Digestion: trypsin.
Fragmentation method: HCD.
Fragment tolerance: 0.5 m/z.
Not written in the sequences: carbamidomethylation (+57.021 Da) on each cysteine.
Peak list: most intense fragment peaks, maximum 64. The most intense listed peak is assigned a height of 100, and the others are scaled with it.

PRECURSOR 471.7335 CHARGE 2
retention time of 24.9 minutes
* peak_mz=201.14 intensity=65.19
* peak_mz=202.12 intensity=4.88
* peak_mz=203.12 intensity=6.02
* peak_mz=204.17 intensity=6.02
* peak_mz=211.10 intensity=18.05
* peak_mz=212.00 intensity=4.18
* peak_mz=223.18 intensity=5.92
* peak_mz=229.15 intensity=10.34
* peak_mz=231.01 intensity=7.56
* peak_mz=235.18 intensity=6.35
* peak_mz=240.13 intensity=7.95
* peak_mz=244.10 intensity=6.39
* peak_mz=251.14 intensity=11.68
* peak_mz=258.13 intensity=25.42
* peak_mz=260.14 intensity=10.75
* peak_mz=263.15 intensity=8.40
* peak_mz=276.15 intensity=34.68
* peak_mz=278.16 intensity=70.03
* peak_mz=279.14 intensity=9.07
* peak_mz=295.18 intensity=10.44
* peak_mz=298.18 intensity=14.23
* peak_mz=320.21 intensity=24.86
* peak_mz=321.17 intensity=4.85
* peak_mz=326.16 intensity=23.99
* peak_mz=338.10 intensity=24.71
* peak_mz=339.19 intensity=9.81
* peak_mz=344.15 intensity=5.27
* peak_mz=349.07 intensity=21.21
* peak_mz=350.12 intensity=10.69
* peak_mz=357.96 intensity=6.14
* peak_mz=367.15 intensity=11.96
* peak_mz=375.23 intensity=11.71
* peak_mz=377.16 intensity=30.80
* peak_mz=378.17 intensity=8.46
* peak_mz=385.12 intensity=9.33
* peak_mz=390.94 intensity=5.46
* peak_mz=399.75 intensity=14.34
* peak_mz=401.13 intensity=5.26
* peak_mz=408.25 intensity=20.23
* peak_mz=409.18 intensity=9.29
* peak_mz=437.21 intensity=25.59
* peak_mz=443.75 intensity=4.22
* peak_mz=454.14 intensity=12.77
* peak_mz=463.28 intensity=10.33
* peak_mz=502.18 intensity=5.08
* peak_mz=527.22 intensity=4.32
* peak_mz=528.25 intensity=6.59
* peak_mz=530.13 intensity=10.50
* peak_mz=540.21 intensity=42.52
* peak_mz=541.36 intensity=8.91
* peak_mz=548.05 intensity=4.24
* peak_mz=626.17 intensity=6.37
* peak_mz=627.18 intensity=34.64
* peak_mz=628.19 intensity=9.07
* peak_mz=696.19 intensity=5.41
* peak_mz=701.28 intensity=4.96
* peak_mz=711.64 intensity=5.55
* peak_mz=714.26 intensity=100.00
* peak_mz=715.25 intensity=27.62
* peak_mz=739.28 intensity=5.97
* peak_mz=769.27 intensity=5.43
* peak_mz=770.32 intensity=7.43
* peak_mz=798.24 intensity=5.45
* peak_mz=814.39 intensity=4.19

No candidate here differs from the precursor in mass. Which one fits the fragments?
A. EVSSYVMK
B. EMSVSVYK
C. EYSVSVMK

A, that is, EVSSYVMK. How many b and y ions match? 7 for A, 2 for B and 3 for C.

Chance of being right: 99%
Fragment annotation:
- 201.14: a2
- 211.10: b2-H2O
- 229.15: b2
- 260.14: y2-H2O
- 278.16: y2
- 377.16: y3
- 378.17: y3 iso1
- 385.12: b4-H2O
- 540.21: y4
- 541.36: y4 iso1
- 627.18: y5
- 628.19: y5 iso1
- 696.19: y6-H2O
- 714.26: y6
- 715.25: y6 iso1